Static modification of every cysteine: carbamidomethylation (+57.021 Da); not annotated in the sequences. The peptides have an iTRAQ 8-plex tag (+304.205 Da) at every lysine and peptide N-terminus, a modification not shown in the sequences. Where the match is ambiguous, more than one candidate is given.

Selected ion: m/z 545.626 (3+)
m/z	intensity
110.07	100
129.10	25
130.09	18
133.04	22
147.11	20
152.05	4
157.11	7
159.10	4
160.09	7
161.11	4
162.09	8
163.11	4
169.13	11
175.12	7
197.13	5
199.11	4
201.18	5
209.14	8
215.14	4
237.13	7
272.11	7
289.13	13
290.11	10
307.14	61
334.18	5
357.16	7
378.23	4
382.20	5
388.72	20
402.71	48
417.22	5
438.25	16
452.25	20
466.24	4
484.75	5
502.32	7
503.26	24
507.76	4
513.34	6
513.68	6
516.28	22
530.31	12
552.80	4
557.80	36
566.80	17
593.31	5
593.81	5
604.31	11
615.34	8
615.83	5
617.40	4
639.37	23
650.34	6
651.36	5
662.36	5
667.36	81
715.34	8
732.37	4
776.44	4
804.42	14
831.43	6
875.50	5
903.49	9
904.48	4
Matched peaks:
175.12  y1
402.71  y7^2
452.25  y8^2
604.31  y5
732.37  b3
804.42  y7
831.43  b4
903.49  y8
Peptide call: LS[Phospho]FVTVDSNLR (confidence 0.55)

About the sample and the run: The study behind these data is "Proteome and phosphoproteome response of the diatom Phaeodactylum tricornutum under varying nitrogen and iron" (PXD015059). Organism(s): Phaeodactylum tricornutum. Sample details: material: cells. Digestion: trypsin. The spectra were recorded on LTQ Orbitrap Velos.